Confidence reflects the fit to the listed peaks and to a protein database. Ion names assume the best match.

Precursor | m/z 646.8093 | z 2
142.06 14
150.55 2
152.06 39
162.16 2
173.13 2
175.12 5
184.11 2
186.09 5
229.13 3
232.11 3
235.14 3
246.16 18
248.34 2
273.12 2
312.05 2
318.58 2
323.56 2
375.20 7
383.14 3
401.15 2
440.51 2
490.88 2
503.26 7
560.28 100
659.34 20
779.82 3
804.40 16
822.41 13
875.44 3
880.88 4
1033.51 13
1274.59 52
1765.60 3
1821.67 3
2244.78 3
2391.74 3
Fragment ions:
y1 175.12
y2-NH3 229.13
a2 232.11
y2 246.16
y3 375.20
b4-NH3 401.15
y7 804.40
y8 875.44
y10 1033.51
Plausible peptides:
* QMGTAGC[Carbamidomethyl]LVEAR [very strong]
Mods: carbamidomethylation on C7 | Backbone bonds with an ion: 6 of 11 | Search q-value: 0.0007 | Protein: ATP-dependent RNA helicase (CELE_F55F8.2, P91340) | Species: Caenorhabditis elegans | Precursor neutral mass: 1291.604 Da | Order not shown by the fragments: Q1-M2, G3-T4, G6-V9

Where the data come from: The sample was prepared from Caenorhabditis elegans. Sample conditions: material: whole worm lysate, RNA bait pulldown; time: gravid adult; medium: NGM plates with E. coli HB101. Digestion: trypsin. Recorded on Q Exactive. Fragment peaks have been charge-reduced to 1+ wherever their charge could be determined.